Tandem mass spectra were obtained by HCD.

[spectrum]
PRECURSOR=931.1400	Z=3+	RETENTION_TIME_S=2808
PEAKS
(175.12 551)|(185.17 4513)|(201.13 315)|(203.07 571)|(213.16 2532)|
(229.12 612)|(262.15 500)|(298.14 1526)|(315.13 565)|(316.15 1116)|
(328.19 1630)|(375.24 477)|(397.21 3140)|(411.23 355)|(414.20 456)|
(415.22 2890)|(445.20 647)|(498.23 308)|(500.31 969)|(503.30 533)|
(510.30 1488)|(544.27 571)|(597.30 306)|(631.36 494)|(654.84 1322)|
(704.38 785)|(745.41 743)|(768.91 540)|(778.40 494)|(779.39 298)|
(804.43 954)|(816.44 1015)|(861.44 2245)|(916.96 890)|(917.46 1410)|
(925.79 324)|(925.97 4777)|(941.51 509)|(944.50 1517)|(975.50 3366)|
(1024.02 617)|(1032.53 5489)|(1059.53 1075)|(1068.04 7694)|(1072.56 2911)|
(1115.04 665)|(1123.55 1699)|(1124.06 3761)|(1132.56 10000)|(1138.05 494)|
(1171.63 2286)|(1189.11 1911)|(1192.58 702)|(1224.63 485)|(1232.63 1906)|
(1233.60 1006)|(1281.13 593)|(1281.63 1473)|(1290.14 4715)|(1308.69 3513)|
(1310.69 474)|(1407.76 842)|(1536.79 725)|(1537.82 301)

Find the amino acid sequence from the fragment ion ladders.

The precursor sits at m/z 931.1400 with charge 3+, so the neutral mass is 2790.398 Da.

y ions in order from the C-terminus, measured from water plus a proton (19.018):
y1 175.12: +156.10 = R
y2 262.15: +87.03 = S
y3 375.24: +113.09 = L/I
y4 503.30: +128.06 = Q
y5 631.36: +128.06 = Q
y6 745.41: +114.05 = N
y7 816.44: +71.03 = A
y8 944.50: +128.06 = Q
y9 1072.56: +128.06 = Q
y10 1171.63: +99.07 = V
y11 1308.69: +137.06 = H
y12 1407.76: +99.07 = V
y13 1536.79: +129.03 = E
Beyond the last y ion, up to the whole peptide (MH+): 1254.62 = an unread stretch

b series, N-terminal residue first, counted from a proton (1.007):
b2 213.16: +212.15 = tentatively L/I + V, order unknown
b3 328.19: +115.03 = D
b4 415.22: +87.03 = S
b? 941.51: +526.29 = an unread stretch

Across the two ladders, b 941.51 to the complement of y 1536.79: 314.11 = an unread stretch

From these steps alone: [212.15]DS[526.29][314.11]EVHVQQANQQLSR. Leu and Ile weigh the same, so both are written L.

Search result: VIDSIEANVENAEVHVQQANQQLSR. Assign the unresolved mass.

212.15 Da is VI, whose residues add up to 212.152.
526.29 Da is IEANV, whose residues add up to 526.275.
314.11 Da is ENA, whose residues add up to 314.123.
Calculated mass 2790.390 Da; observed 2790.398 Da.

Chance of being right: 0.90
Peak annotations: {"y1": 175.12, "a2": 185.17, "internal SI": 201.13, "internal DS": 203.07, "b2": 213.16, "internal ID": 229.12, "y2": 262.15, "internal IDS-H2O": 298.14, "internal EAN": 315.13, "internal IDS": 316.15, "b3": 328.19, "y3": 375.24, "b4-H2O": 397.21, "internal EANV": 414.20, "b4": 415.22, "internal DSIE": 445.20, "y4": 503.30, "b5-H2O": 510.30, "y5": 631.36, "y11²⁺": 654.84, "y12²⁺": 704.38, "y6": 745.41, "y13²⁺": 768.91, "y14²⁺": 804.43, "y7": 816.44, "y15²⁺": 861.44, "y16-H2O²⁺": 916.96, "y16-NH3²⁺": 917.46, "y16²⁺": 925.97, "b9": 941.51, "y8": 944.50, "y17²⁺": 975.50, "b19²⁺": 1024.02, "y18²⁺": 1032.53, "y19-NH3²⁺": 1059.53, "y19²⁺": 1068.04, "y9": 1072.56, "y20-H2O²⁺": 1123.55, "y20-NH3²⁺": 1124.06, "y20²⁺": 1132.56, "y10": 1171.63, "y21²⁺": 1189.11, "y22²⁺": 1232.63, "y23-H2O²⁺": 1281.13, "y23-NH3²⁺": 1281.63, "y23²⁺": 1290.14, "y11": 1308.69, "y12": 1407.76, "y13": 1536.79}